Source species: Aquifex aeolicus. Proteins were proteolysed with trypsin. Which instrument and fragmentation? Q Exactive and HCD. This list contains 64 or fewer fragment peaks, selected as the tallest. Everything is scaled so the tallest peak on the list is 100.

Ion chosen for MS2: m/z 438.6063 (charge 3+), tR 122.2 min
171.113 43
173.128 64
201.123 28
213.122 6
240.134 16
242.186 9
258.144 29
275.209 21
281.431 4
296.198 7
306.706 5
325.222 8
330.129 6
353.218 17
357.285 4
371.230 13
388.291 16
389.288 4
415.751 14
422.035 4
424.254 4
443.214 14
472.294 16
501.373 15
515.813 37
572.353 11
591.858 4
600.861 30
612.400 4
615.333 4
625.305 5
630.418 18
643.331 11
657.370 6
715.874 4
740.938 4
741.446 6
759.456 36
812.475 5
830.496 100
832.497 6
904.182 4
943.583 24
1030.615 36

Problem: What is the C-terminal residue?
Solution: K (lysine).

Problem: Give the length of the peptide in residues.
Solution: 12 amino acid residues.

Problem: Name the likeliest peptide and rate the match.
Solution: LGLSLAEELLKK
P(correct): 99%

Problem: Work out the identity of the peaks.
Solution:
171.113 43 b2+
173.128 64 int LS-CO
201.123 28 int LS
213.122 6 ?
240.134 16 int GLS-H2O
242.186 9 int LK
258.144 29 int GLS
275.209 21 y2+
281.431 4 ?
296.198 7 ?
306.706 5 y5-H2O++
325.222 8 ?
330.129 6 int AEE
353.218 17 b4-H2O+
357.285 4 ?
371.230 13 b4+
388.291 16 y3+
389.288 4 ?
415.751 14 y7++
422.035 4 ?
424.254 4 ?
443.214 14 int LAEE
472.294 16 y8++
501.373 15 y4+
515.813 37 y9++
572.353 11 y10++
591.858 4 y11-H2O++
600.861 30 y11++
612.400 4 y5-H2O+
615.333 4 ?
625.305 5 ?
630.418 18 y5+
643.331 11 ?
657.370 6 ?
715.874 4 ?
740.938 4 ?
741.446 6 y6-H2O+
759.456 36 y6+
812.475 5 ?
830.496 100 y7+
832.497 6 ?
904.182 4 ?
943.583 24 y8+
1030.615 36 y9+

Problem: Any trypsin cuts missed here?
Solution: The number of missed sites is 1: after K11.